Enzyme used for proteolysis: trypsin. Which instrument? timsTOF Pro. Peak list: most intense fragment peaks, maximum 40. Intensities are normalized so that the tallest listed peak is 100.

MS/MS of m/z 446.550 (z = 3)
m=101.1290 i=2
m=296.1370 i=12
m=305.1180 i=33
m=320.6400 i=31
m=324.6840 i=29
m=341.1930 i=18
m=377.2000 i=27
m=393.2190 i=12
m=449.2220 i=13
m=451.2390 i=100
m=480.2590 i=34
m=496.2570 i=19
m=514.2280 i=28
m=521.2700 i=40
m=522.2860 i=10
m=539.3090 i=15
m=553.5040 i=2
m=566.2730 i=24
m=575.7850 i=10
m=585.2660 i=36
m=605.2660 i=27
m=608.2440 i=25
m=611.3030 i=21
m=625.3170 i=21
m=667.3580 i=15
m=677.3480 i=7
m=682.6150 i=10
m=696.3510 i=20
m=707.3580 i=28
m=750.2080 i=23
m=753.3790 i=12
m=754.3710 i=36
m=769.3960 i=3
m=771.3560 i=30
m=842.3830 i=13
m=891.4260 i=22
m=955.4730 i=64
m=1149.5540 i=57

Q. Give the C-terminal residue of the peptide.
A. It is lysine (K).

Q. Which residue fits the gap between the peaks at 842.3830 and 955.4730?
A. They sit 113.0900 apart, and that matches leucine or isoleucine (L/I) (residue mass 113.0841).

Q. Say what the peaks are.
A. 296.1370: TGH internal; 496.2570: b5; 514.2280: y4; 521.2700: y5-CH4SO; 585.2660: y5; 707.3580: y6-CH4SO; 753.3790: b7; 771.3560: y6; 842.3830: y7; 955.4730: y8; 1149.5540: y10

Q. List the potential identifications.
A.
  STGHLAWAGYM(+15.99)K | near certain, 99%

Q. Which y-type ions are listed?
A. y4, y5, y6, y7, y8 and y10.

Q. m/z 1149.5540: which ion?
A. The ion observed at m/z 1149.5540 is y10. It represents the last 10 residues (GHLAWAGYMK), charge 1+.

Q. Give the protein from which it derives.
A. Uncharacterized protein (AM587_10004091, A0A0W8DUP0), residues 135 to 146 (shared; other genes: 4).